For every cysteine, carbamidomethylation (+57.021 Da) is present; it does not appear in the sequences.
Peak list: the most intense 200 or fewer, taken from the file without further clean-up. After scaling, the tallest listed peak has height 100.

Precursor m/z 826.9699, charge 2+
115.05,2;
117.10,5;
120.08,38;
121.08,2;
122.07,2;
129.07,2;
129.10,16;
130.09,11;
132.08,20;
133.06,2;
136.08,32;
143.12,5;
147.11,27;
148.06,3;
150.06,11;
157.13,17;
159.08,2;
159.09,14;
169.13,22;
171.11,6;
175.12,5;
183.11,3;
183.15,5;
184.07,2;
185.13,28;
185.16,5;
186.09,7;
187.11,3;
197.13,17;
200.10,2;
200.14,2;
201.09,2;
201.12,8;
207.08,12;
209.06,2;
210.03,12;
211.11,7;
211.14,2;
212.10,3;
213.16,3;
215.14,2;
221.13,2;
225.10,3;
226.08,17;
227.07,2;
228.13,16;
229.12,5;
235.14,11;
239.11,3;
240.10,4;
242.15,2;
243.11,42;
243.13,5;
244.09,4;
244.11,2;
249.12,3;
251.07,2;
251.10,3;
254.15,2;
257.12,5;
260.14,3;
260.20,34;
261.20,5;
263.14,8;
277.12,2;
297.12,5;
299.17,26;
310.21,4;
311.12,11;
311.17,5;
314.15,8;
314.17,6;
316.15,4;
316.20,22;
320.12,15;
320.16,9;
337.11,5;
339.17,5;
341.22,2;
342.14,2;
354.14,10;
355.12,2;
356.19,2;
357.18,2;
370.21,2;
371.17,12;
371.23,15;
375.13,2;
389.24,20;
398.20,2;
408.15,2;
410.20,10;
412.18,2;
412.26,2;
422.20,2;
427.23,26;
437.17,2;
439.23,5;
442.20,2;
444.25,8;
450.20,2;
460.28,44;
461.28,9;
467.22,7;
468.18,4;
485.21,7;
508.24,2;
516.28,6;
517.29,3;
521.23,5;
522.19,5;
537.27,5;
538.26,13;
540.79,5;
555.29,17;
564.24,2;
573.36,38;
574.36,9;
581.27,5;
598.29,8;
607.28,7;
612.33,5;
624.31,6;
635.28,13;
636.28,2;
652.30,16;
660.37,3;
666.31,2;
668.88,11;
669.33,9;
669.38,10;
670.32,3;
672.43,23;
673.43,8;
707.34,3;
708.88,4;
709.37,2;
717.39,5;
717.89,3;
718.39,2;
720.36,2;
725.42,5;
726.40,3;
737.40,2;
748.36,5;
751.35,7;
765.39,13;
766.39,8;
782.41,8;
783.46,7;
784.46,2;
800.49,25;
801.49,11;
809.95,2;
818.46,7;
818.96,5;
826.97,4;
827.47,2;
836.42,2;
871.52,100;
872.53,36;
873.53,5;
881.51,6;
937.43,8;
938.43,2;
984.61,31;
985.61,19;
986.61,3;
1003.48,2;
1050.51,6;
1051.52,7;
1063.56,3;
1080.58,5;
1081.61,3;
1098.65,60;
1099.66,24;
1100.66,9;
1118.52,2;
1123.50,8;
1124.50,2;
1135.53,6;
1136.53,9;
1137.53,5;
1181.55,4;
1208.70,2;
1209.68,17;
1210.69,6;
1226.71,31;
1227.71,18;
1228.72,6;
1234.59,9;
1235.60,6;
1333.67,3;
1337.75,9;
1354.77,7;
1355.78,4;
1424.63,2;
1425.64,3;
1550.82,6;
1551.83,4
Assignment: LANQQNIAQVLAELK
Match probability: 99%
Alternative assignments: none found
Modified residues: none
Elemental formula: C72H125N21O23
Calculated monoisotopic mass: 1651.9257 Da
Matched intensity: 61%
Bond coverage: 13 of 14
Taxon: Porites lobata
Observed mass: 1651.925 Da
Stretches of unproven order: L1-A2
Matched peaks: y1 (147.11); y2 (260.20); y3 (389.24); y4 (460.28); y5 (573.36); y6 (672.43); y7 (800.49); y8 (871.52); y9 (984.61); y10 (1098.65); y11 (1226.71); y12 (1354.77); b2 (185.13); b3 (299.17); b4 (427.23); b5 (555.29); b6 (669.33); b7 (782.41); b10 (1080.58); y1-H2O (129.10); y1-NH3 (130.09); y3-H2O (371.23); y7-NH3 (783.46); y11-H2O (1208.70); y11-NH3 (1209.68); y12-NH3 (1337.75); y12-H2O++ (668.88); y13-NH3++ (726.40); b4-NH3 (410.20); b5-H2O (537.27); b5-NH3 (538.26); b6-NH3 (652.30); b7-NH3 (765.39); b8-NH3 (836.42); b10-NH3 (1063.56); a2 (157.13); prec-NH3++ (818.46); prec++ (826.97); internal-VL-CO (185.16); internal-AN (186.09); internal-AQ (200.10); internal-NI-CO (200.14); internal-AE (201.09); internal-VL (213.16); internal-EL-CO (215.14); internal-NI (228.13); internal-NQ (243.11); internal-EL (243.13); internal-QQ (257.12); internal-ANQ (314.15); internal-LAE (314.17); internal-QVL (341.22); internal-QNI (356.19); internal-NQQ (371.17); internal-IAQV (412.26); internal-ANQQ (442.20); internal-NQQN (485.21); internal-NQ M+1 (244.11); y2 M+1 (261.20); y4 M+1 (461.28); y5 M+1 (574.36); y12-H2O++ M+1 (669.38); y6 M+1 (673.43); b7-NH3 M+1 (766.39); y7-NH3 M+1 (784.46); y7 M+1 (801.49); prec-NH3++ M+1 (818.96); prec++ M+1 (827.47); y8 M+1 (872.53); y8 M+2 (873.53); y9 M+1 (985.61); y9 M+2 (986.61); y10 M+1 (1099.66); y10 M+2 (1100.66); y11-NH3 M+1 (1210.69); y11 M+1 (1227.71); y11 M+2 (1228.72); y12 M+1 (1355.78)

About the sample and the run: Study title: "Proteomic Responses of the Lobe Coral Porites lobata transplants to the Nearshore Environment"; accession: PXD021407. The sample was sourced from Porites lobata. Digestion enzyme: trypsin. Spectra from Q Exactive, fragmentation method HCD.